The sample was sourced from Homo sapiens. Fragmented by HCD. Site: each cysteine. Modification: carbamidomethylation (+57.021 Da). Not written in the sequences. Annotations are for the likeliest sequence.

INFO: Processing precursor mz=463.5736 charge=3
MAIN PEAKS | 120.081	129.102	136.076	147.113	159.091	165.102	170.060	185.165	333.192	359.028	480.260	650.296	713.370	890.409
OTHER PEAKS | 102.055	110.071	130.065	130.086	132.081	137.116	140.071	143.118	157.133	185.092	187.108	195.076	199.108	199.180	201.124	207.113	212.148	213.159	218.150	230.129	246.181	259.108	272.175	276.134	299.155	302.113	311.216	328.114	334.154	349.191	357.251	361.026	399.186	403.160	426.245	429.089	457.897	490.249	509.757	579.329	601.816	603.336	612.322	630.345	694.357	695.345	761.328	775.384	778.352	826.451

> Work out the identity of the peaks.
102.055: imm E, 129.102: y1-H2O, 130.086: y1-NH3, 147.113: y1, 159.091: imm W, 230.129: a2, 246.181: y2, 299.155: b5-NH3^2+, 457.897: precursor-NH3^3+, 490.249: y4, 509.757: y9^2+, 601.816: y11^2+, 603.336: y5, 775.384: y7, 890.409: y8

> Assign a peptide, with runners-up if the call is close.
WALKN(+0.98)GDLDEVK
Confidence in the match: 0.99

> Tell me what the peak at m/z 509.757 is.
m/z 509.757 corresponds to y9^2+, i.e. the last 9 residues (KNGDLDEVK), charge 2+.

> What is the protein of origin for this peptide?
Myotrophin (MTPN, P58546), residues 8 to 19.

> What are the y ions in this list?
y1, y2, y4, y5, y7, y8, y9 and y11.